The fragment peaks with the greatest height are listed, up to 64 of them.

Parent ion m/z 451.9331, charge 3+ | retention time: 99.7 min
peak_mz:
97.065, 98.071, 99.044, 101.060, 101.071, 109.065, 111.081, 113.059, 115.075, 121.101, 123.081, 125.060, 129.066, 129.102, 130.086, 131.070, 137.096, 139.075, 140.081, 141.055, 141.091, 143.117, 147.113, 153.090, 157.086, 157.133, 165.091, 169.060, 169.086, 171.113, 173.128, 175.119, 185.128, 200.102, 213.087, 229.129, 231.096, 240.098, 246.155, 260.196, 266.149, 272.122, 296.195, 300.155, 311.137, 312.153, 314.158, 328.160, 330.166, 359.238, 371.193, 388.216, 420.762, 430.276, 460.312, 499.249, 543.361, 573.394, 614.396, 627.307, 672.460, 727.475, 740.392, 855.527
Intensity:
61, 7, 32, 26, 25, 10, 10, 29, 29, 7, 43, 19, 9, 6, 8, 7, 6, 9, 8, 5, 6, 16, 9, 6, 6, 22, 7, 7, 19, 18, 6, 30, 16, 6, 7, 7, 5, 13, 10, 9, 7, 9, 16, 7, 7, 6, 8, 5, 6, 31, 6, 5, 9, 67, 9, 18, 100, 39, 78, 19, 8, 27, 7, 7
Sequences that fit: {"VAEAQQLALALAR": "99%"}
Mods: none
Monoisotopic mass: 1352.7776 Da
Explained intensity: 49%
Cleavages seen: 11 of 12
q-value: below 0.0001
Taxon: Chlamydomonas reinhardtii
Order taken from the database: V1-A2
Annotated peaks:
- 101.071: immonium Q
- 143.117: a2
- 157.133: internal LA-CO
- 171.113: b2
- 175.119: y1
- 185.128: internal LA
- 200.102: internal AQ
- 229.129: y2-NH3
- 246.155: y2
- 272.122: internal AEA
- 300.155: b3
- 328.160: internal AQQ
- 359.238: y3
- 371.193: b4
- 430.276: y4
- 499.249: b5
- 543.361: y5
- 614.396: y6
- 627.307: b6
- 727.475: y7
- 740.392: b7
- 855.527: y8

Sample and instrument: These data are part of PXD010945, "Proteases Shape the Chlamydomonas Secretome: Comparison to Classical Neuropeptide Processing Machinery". The biological material was derived from Chlamydomonas reinhardtii. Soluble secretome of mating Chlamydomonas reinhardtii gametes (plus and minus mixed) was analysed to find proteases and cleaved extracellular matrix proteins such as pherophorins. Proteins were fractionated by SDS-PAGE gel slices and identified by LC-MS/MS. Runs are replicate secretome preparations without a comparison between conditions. The sample: material: soluble secretome of mating gametes; extract: SDS-PAGE gel slice, tryptic digest. Protein digestion was performed with trypsin. Data acquired on Orbitrap Fusion.